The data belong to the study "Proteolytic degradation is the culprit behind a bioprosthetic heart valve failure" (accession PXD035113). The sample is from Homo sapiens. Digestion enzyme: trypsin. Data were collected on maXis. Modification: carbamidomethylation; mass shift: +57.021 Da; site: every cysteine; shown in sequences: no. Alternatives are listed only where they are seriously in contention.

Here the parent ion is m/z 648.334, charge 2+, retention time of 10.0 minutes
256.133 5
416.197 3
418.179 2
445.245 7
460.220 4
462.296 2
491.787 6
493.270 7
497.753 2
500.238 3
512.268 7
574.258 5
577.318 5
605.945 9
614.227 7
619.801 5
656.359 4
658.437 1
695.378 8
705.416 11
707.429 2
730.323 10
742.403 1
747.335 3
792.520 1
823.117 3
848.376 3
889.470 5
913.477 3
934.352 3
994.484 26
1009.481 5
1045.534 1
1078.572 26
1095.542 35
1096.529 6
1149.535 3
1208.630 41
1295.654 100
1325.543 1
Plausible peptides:
1. SLTCEKDTLTK (highly likely, 90%)
Mods: only the fixed ones | Formula: C53H94N14O21S | Theoretical neutral mass: 1294.6439 Da | Explained intensity: 59% | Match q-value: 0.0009 | Protein: Complement component C6 (C6, P13671) | Residues: 758-768 | Stretches of unproven order: C4-E5, T8-T10
Fragment assignments:
418.18: internal-CEK
462.30: y4
497.75: y8 2+
577.32: y5
705.42: y6
994.48: y8
1095.54: y9
1149.54: b10
1208.63: y10
1295.65: parent